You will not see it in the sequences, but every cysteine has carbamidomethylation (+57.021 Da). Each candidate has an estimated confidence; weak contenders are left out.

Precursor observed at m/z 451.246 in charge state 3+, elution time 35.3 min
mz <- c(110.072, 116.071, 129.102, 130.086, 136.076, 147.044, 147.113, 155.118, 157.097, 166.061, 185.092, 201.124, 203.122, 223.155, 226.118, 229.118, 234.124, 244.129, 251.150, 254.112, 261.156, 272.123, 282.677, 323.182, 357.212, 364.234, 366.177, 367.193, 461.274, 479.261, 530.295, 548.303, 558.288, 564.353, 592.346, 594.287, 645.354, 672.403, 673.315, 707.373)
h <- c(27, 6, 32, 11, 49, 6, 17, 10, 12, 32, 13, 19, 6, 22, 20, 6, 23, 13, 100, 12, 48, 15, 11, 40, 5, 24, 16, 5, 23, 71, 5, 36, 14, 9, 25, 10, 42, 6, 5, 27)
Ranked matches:
1. IHIDIDPSSINK (confident)
Modified residues: none | Elemental formula: C59H98N16O20 | Monoisotopic mass: 1350.7143 Da | Explained intensity: 77% | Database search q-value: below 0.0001 | Protein match: Acetolactate synthase (CCNA_02185, A0A0H3CA17) | Protein positions: 318-329 | Neutral mass: 1350.716 Da | Order not fixed by the main ion series: I1-H2, S9-I10
Peak labels:
251.15  b2
479.26  b4
261.16  y2
645.35  y6
323.18  y6++
548.30  y5
129.10  y1-H2O
110.07  imm(H)
707.37  b6
592.35  b5
364.23  b3
461.27  y4
223.16  a2
201.12  SI internal
147.11  y1
366.18  HID internal
272.12  PSS internal
244.13  y2-NH3
185.09  PS internal
157.10  PS-CO internal
254.11  PSS-H2O internal
130.09  y1-NH3
564.35  a5
229.12  ID internal
530.30  y5-H2O
357.21  y3-NH3

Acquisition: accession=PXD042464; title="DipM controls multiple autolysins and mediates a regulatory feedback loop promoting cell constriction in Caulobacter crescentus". In terms of species, the sample is from Caulobacter vibrioides. Sample details: strain: NA1000 derivative; material: cells; extract: anti-FLAG co-immunoprecipitation after formaldehyde crosslinking. Peptides were produced with trypsin as the protease. Instrument used: Q Exactive Plus. Fragmentation used: HCD.